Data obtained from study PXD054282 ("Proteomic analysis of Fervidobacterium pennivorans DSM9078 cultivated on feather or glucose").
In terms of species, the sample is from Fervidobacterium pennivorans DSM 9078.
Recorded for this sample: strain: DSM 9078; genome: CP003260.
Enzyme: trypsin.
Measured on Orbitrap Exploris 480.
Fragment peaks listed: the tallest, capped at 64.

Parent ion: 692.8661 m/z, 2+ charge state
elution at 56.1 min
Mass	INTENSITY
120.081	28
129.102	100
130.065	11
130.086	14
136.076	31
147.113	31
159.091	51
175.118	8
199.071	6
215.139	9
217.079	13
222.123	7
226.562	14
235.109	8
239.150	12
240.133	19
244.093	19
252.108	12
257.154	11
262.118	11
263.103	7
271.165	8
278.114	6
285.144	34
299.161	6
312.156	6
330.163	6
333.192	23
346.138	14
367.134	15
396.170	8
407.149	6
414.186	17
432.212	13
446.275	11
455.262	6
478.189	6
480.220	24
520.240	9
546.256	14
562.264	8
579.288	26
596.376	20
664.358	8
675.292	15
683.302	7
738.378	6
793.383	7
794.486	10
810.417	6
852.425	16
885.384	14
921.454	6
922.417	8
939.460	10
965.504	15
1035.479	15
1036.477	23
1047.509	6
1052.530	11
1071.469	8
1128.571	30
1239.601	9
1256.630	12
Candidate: KQYINYELWK (very strong, 99%)
Mods: none | Elemental formula: C67H97N15O17 | Error: -0.8 ppm | Cleavages seen: 9 of 9 | Taxon: Fervidobacterium pennivorans | Measured neutral mass: 1383.718 Da
Peak labels:
147.11 → y1+
333.19 → y2+
446.28 → y3+
738.38 → y5+
852.43 → y6+
965.50 → y7+
1128.57 → y8+
1256.63 → y9+
810.42 → b6+
939.46 → b7+
1052.53 → b8+
129.10 → y1-H2O+
130.09 → y1-NH3+
1239.60 → y9-NH3+
239.15 → b2-H2O+
240.13 → b2-NH3+
793.38 → b6-NH3+
921.45 → b7-H2O+
520.24 → int INYE
136.08 → imm. Y
159.09 → imm. W